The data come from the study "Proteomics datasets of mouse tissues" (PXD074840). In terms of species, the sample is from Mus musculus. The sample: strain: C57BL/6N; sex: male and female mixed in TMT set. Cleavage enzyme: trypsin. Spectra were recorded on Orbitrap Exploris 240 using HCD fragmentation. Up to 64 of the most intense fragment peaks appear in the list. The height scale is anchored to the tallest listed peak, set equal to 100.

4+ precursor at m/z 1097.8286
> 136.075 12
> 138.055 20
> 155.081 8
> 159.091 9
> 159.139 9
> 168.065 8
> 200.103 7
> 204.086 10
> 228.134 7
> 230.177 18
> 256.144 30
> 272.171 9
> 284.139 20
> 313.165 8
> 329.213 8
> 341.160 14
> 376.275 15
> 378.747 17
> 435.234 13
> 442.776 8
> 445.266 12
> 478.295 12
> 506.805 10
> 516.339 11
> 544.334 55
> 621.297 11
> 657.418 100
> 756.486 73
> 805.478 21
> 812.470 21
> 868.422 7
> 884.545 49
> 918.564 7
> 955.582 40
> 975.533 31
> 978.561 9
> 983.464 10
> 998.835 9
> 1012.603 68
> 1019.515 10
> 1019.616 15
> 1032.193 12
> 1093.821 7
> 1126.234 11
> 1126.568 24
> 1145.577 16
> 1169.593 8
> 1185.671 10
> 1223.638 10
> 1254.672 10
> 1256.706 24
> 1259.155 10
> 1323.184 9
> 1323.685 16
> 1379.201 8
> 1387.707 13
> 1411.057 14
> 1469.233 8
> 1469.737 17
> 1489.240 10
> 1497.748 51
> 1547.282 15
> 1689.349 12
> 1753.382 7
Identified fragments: 136.075 immonium Y, 155.081 internal GP, 159.091 immonium W, 200.103 internal QA, 228.134 internal VQ, 256.144 internal PW-CO, 272.171 y2, 284.139 internal PW, 341.160 internal GPW, 435.234 y3, 445.266 b3, 516.339 a4, 544.334 b4, 621.297 y5, 657.418 b5, 756.486 b6, 884.545 b7, 955.582 b8, 978.561 y6, 998.835 y21 3+, 1012.603 b9, 1126.234 y24 3+, 1126.568 y24 3+ M+1, 1223.638 y16 2+, 1254.672 y8, 1259.155 y17 2+, 1323.184 y18 2+, 1323.685 y18 2+ M+1, 1379.201 y19-NH3 2+, 1387.707 y19 2+, 1469.233 y20 2+, 1469.737 y20 2+ M+1, 1489.240 y21-NH3 2+, 1497.748 y21 2+, 1547.282 y22 2+
Matches: {"[+229.1629]-AGSVLVQAGPWVGYEQANC[+57.0215]K[+229.1629]GEQFVFEK[+229.1629]GEYPR": 0.99}
Modified residues: a TMT 6/10/11-plex tag on the N-terminus, carbamidomethylation on C19, a TMT 6/10/11-plex tag on K20 and a TMT 6/10/11-plex tag on K28
Error: +4.2 ppm
Share of listed intensity explained: 68%
Bonds covered: 19 of 32
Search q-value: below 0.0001
Source protein: Beta-crystallin B2 (Crybb2, P62696)
Observed mass: 4387.285 Da
Stretches of unproven order: A1-S3, P10-W11, N18-V25, F26-E27, G29-E30, P32-R33